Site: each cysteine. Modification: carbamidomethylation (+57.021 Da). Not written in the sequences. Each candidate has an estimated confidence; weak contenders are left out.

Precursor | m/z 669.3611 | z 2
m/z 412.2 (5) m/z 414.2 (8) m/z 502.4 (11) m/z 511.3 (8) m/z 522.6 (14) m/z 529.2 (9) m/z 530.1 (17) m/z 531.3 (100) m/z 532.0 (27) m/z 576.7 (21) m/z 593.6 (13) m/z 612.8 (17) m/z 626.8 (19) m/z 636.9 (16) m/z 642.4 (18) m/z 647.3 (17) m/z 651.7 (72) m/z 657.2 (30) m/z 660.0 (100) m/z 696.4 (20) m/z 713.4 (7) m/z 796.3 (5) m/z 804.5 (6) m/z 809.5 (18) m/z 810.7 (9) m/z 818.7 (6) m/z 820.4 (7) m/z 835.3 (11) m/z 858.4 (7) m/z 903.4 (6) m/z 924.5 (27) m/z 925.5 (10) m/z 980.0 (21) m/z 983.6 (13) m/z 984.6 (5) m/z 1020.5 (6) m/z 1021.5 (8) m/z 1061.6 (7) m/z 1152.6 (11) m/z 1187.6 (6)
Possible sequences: {"LYHDIAQQAFK[Label:2H(4)]": 0.99}
Chemical formula: C62H88[2H]4N16O17
Cleavages seen: 7 of 10
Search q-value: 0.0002
From protein: Eukaryotic translation initiation factor 3 subunit A (EIF3A, Q14152)
Protein positions: 173-183
Protein's organism: Homo sapiens
Precursor neutral mass: 1336.708 Da
Residues the ladder does not order: Q7-F10
Interpreted peaks:
531.3	y9²⁺
660.0	prec-H2O²⁺
924.5	y8
696.4	y6
642.4	b5
809.5	y7
612.8	y10²⁺
925.5	y8 isotope
810.7	y7 isotope
529.2	b4
414.2	b3
511.3	b4-H2O
713.4	b6
1061.6	y9
1187.6	b10

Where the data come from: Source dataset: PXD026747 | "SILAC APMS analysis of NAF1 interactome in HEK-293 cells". This one is from Homo sapiens. Recorded for this sample: strain: Flp-In T-REx 293; material: cells; time: 3 h induction. Digestion: trypsin. Instrument | LTQ Orbitrap Elite. Fragment tolerance: 0.5 m/z.